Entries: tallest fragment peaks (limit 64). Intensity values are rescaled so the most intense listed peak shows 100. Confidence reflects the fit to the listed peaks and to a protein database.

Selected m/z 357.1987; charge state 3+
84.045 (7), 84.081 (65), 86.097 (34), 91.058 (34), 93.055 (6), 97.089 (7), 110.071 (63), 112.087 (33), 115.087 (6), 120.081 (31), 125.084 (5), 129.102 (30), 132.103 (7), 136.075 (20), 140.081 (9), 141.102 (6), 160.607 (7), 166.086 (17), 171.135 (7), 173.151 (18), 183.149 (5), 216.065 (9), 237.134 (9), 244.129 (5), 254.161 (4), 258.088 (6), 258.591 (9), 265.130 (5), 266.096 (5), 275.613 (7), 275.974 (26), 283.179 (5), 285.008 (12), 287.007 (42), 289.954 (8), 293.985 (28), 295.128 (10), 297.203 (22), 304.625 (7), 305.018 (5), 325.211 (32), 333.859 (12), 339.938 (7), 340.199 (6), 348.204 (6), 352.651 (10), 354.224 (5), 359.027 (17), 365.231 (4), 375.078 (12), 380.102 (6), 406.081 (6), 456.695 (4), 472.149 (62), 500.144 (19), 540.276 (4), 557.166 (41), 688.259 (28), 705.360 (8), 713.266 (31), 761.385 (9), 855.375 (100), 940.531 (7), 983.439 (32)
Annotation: {"imm K-NH3": 84.08, "imm H": 110.07, "imm F": 120.08, "y1": 166.09, "y2": 295.13, "y6": 705.36, "imm E-H2O": 84.05, "b3-NH3": 348.20, "b3": 365.23}
Likeliest peptide: KVHPNKAEF
Chance of being right: 90%
Mods: none
Chemical formula: C49H76N14O13
Monoisotopic mass: 1068.5716 Da
Error: +2.5 ppm
Matched intensity: 19%
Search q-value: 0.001
Protein match: ARF GTPase-activating protein GIT2 (GIT2, Q14161)
Organism: Homo sapiens
Order not fixed by the main ion series: K1-H3, P4-A7

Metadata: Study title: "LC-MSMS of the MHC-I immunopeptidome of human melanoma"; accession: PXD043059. Material from Homo sapiens was analysed. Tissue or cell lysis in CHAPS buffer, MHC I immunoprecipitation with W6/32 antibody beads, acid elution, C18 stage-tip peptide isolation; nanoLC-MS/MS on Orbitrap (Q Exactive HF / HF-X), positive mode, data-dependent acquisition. Sample details: extract: MHC class I immunoprecipitated peptides. Digestion enzyme: none used.